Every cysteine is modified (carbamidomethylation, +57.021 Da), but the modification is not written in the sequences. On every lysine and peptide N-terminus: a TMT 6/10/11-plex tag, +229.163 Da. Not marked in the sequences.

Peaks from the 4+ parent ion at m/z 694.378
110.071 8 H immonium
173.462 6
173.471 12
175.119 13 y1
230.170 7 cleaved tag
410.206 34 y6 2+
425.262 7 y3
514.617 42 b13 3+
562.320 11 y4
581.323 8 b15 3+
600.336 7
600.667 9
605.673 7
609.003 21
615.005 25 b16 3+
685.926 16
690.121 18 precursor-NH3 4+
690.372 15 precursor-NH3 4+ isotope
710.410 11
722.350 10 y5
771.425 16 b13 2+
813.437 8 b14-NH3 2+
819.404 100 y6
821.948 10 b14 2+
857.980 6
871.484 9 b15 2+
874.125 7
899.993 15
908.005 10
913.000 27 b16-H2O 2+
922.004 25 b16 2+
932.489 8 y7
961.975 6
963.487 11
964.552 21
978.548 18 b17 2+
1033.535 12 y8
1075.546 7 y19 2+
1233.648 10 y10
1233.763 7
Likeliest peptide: RAPAPGEAPRPPN[Deamidated]TVTIPCHHIR
Reliability: 0.85
Alternative assignments: -
Formula: C118[13C]4H197N38[15N]O33S
Bond coverage: 10 of 22
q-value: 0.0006
Protein match: Putative woronin body protein (CTHT_0014000, G0S1L2)
Protein's organism: Chaetomium thermophilum
Measured neutral mass: 2773.483 Da

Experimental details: Organism(s): Thermochaetoides thermophila. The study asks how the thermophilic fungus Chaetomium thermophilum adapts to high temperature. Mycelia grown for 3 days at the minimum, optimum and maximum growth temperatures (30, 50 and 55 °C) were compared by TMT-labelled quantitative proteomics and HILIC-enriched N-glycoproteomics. Experimental condition: strain: CGMCC 3.17990; material: mycelium; medium: CCM medium; time: 3 days growth; temperature: 30, 50 and 55 °C mixed in one TMT set; fraction: 15. Cleaved with trypsin. Tandem mass spectra were obtained on Q Exactive Plus by means of HCD fragmentation.